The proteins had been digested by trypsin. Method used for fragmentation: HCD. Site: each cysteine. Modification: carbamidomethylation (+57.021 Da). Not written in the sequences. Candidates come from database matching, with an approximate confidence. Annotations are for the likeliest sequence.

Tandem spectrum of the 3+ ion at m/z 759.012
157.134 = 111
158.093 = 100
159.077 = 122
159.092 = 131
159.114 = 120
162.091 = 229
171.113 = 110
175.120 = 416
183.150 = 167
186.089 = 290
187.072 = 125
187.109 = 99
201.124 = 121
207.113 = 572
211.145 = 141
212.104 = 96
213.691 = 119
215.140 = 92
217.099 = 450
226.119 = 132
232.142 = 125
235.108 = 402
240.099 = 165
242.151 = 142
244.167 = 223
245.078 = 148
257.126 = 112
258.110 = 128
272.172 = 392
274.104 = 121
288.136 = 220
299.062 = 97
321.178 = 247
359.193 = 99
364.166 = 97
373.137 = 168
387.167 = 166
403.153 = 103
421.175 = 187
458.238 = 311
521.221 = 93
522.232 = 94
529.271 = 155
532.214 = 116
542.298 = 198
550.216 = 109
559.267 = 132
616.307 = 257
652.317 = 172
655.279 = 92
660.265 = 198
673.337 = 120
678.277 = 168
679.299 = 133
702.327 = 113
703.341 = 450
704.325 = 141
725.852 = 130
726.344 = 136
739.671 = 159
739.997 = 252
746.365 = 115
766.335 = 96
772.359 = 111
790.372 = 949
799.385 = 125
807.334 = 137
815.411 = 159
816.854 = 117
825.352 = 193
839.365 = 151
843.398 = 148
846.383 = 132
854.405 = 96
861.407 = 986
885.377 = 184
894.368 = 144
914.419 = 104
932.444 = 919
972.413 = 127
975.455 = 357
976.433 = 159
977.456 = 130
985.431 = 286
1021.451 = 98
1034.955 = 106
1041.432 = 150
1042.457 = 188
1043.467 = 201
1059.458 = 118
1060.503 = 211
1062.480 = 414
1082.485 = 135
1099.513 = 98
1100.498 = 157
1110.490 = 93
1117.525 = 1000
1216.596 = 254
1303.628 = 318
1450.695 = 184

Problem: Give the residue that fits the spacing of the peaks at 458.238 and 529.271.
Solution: Subtraction gives 71.033, which matches the residue mass of alanine (A) (71.037).

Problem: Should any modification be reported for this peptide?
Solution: None.

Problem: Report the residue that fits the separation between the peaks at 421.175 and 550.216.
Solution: For a gap of 129.041, the match is glutamate (E), with residue mass 129.043.

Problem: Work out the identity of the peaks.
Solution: 321.178 is y3+ +SSK | 458.238 is y4+ +H | 529.271 is y5+ +A | 616.307 is y6+ +S | 703.341 is y7+ +S | 790.372 is y8+ +S | 861.407 is y9+ +A | 932.444 is y10+ +A | 1060.503 is y11+ +Q | 1117.525 is y12+ +G | 559.267 is y12++ | 1216.596 is y13+ +V | 1303.628 is y14+ +S | 652.317 is y14++ | 1450.695 is y15+ +F | 725.852 is y15++ | 799.385 is y16++ +F | 235.108 is b2+ +FS | 421.175 is b4+ +AD | 550.216 is b5+ +E | 678.277 is b6+ +Q | 972.413 is b8+ +FF | 1021.451 is b20++ | 772.359 is y8-H2O+ | 843.398 is y9-H2O+ | 1099.513 is y12-H2O+ | 1100.498 is y12-NH3+ | 854.405 is y17-H2O++ | 217.099 is b2-H2O+ | 288.136 is b3-H2O+ | 660.265 is b6-H2O+ | 807.334 is b7-H2O+ | 1041.432 is b9-H2O+ | 207.113 is a2+ | 158.093 is int GQ-CO | 159.077 is int SA | 159.114 is int SV-CO | 186.089 is int GQ | 187.072 is int AD | 187.109 is int SV | 240.099 is int EQ-H2O | 245.078 is int DE | 257.126 is int GQA | 258.110 is int EQ | 274.104 is int SAD | 373.137 is int DEQ

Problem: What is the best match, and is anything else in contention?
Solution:
  FSADEQFFSVGQAASSSAHSSK | 99%

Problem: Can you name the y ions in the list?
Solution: y3, y4, y5, y6, y7, y8, y9, y10, y11, y12, y13, y14, y15 and y16.